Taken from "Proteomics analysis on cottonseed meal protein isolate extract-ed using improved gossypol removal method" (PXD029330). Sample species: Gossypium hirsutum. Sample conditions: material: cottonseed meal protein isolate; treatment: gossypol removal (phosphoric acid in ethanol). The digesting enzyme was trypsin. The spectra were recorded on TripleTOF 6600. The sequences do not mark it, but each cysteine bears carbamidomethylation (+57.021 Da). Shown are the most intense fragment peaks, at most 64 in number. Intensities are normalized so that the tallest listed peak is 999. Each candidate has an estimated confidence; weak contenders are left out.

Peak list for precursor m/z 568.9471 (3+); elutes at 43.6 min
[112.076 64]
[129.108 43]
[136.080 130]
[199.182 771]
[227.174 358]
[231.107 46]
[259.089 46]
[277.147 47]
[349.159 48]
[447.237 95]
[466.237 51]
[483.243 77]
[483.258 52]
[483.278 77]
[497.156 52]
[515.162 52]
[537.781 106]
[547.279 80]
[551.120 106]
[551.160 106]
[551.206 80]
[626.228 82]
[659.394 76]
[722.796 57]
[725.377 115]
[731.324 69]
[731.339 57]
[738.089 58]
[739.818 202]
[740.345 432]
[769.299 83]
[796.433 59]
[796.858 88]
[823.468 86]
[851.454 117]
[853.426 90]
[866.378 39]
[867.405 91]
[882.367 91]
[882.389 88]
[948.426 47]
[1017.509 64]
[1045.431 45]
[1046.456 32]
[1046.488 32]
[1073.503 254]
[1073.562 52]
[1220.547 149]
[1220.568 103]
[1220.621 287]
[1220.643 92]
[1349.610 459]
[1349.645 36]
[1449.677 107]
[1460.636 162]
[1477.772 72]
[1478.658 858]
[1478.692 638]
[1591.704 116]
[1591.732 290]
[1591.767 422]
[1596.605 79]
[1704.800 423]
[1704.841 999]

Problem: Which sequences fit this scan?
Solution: IIEEFGYQEIGHNR
Certainty: near certain
Also possible: none

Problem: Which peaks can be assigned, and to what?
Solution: 483.243: y4 | 725.377: y6 | 853.426: y7 | 1073.503: y9 | 1220.568: y10 | 1349.610: y11 | 1478.658: y12 | 739.818: y12^2+ | 1591.767: y13 | 227.174: b2 | 1460.636: y12-H2O | 731.324: y12-NH3^2+ | 199.182: a2

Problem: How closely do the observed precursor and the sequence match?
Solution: The theoretical value, m/z 568.9495, yields a relative error of -4.3 ppm.

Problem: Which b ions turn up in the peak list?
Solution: b2.